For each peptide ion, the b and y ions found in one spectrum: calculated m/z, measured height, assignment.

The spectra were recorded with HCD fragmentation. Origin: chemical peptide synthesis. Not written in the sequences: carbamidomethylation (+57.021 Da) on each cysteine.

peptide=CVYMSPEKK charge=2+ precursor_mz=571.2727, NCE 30
147.113 80 y1
260.106 450 b2
275.208 110 y2
423.170 170 b3
441.723 60 y7^2
501.303 140 y4
554.210 20 b4
588.335 220 y5
719.376 270 y6
867.338 10 b7
882.439 999 y7
981.507 50 y8

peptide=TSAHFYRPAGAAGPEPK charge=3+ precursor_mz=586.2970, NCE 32
147.113 120 y1
189.087 80 b2
244.166 999 y2
397.183 140 b4
432.212 70 b7^2
447.738 10 y10^2
470.261 20 y4
516.257 50 b9^2
525.788 40 y11^2
527.282 50 y5
544.251 70 b5
544.767 30 b10^2
580.286 180 b11^2
598.320 60 y6
607.320 230 y12^2
615.804 90 b12^2
644.315 400 b13^2
669.357 10 y7
680.854 599 y13^2
692.841 50 b14^2
726.378 40 y8
749.383 300 y14^2
757.363 350 b15^2
784.902 170 y15^2
797.415 10 y9
828.418 40 y16^2
863.416 30 b7
894.468 60 y10
1159.564 20 b11
1230.601 30 b12
1287.623 70 b13

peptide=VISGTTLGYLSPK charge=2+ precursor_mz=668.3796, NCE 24
213.160 460 b2
244.166 90 y2
300.192 80 b3
331.198 130 y3
357.213 10 b4
444.282 30 y4
458.261 30 b5
559.309 30 b6
562.303 40 y11^2
607.345 30 y5
618.845 50 y12^2
664.366 200 y6
672.393 20 b7
777.451 80 y7
878.498 120 y8
892.477 10 b9
979.546 50 y9
1005.562 20 b10
1036.567 130 y10
1123.599 999 y11
1236.683 20 y12

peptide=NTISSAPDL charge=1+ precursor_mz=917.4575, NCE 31
216.098 360 b2
247.129 50 y2
329.182 240 b3
344.182 999 y3
415.219 200 y4
416.214 170 b4
574.283 30 b6

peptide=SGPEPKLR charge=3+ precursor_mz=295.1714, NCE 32
145.061 100 b2
175.119 340 y1
257.179 120 y4^2
288.203 180 y2
398.737 20 y7^2
416.298 210 y3
513.351 999 y4
642.393 160 y5

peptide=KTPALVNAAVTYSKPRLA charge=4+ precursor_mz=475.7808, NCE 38
203.139 10 y2
228.650 20 y4^2
230.150 60 b2
256.166 30 b5^2
292.698 30 y5^2
305.700 30 b6^2
327.203 60 b3
336.214 40 y6^2
359.240 40 y3
398.240 320 b4
417.745 240 y7^2
456.293 829 y4
468.269 480 y8^2
511.324 709 b5
517.803 220 y9^2
553.322 210 y10^2
584.388 260 y5
588.840 110 y11^2
610.392 110 b6
645.862 80 y12^2
671.420 869 y6
834.483 599 y7
935.531 999 y8
1034.599 280 y9
1105.636 120 y10